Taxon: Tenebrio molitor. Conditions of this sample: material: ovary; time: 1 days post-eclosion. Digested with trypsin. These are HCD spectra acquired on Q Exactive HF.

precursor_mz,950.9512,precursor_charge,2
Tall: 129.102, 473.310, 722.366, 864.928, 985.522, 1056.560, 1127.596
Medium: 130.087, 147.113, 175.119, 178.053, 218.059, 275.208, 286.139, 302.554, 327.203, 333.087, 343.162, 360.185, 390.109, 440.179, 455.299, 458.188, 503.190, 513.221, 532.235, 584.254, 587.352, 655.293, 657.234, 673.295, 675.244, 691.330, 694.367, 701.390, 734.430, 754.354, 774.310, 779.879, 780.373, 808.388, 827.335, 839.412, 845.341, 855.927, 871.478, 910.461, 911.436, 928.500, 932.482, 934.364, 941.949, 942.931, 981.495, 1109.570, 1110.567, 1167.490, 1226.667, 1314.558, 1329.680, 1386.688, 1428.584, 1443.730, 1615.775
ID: GDLGDGC[+57.0215]VAAGGHFNPTKK
How sure: firm, 99%
Next best: none in contention
PTMs: carbamidomethylation on C7
Precursor error: -1.0 ppm
Backbone bonds with an ion: 16 of 18
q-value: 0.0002
Taxon: Tenebrio molitor
Precursor neutral mass: 1899.888 Da
Order not shown by the fragments: G1-D2, P16-T17
Assigned peaks: y1-H2O at 129.102 | y1-NH3 at 130.087 | y1 at 147.113 | int(GC[+57.0215]) at 218.059 | y2 at 275.208 | b3 at 286.139 | int(PTK) at 327.203 | int(DGC[+57.0215]) at 333.087 | b4 at 343.162 | int(GDGC[+57.0215]) at 390.109 | b5-H2O at 440.179 | y4-H2O at 455.299 | b5 at 458.188 | y4 at 473.310 | b13²⁺ at 584.254 | y5 at 587.352 | b7-H2O at 657.234 | b7 at 675.244 | y14²⁺ at 722.366 | y6 at 734.430 | b8 at 774.310 | y15²⁺ at 779.879 | y16²⁺ at 808.388 | b9-H2O at 827.335 | b9 at 845.341 | y17-H2O²⁺ at 855.927 | y17²⁺ at 864.928 | y7 at 871.478 | y8 at 928.500 | parent-H2O²⁺ at 941.949 | y9 at 985.522 | y10 at 1056.560 | y11-NH3 at 1110.567 | y11 at 1127.596 | b13 at 1167.490 | y12 at 1226.667 | b14 at 1314.558 | y13 at 1386.688 | b15 at 1428.584 | y14 at 1443.730 | y16 at 1615.775